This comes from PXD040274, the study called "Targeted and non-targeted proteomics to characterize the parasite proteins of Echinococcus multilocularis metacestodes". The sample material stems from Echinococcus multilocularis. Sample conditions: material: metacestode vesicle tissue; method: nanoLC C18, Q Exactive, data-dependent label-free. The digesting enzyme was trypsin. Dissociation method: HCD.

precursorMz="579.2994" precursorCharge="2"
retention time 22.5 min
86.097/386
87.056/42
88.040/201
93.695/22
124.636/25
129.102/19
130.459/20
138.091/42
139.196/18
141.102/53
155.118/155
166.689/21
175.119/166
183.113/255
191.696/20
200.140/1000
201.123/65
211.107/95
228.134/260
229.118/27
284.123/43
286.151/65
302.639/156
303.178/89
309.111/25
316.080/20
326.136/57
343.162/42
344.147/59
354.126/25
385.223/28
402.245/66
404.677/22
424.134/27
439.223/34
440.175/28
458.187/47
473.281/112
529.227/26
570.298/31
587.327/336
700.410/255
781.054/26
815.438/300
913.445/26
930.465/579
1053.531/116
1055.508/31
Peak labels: y1 (175.119) | y2 (303.178) | y3 (402.245) | y4 (473.281) | y5 (587.327) | y6 (700.410) | y7 (815.438) | y8 (930.465) | b2 (228.134) | b3 (343.162) | b4 (458.187) | y2-NH3 (286.151) | y3-NH3 (385.223) | y8-NH3 (913.445) | b2-NH3 (211.107) | b3-NH3 (326.136) | b4-H2O (440.175) | a1 (87.056) | a2 (200.140) | prec-H2O^2 (570.298) | int LD-CO (201.123) | int LD (229.118) | int LDD (344.147) | imm L/I (86.097) | imm D (88.040)
ID: NLDDINAVQR (confidence 0.99)
Modifications: none; Molecular formula: C47H80N16O18; Theoretical neutral mass: 1156.5836 Da; Mass error: +0.5 ppm; Matched intensity: 78%; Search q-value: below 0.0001; Protein match: Spectrin alpha actinin (EmuJ_000151600, A0A087VZH0); Position in protein: 1190-1199; Order not fixed by the main ion series: N1-L2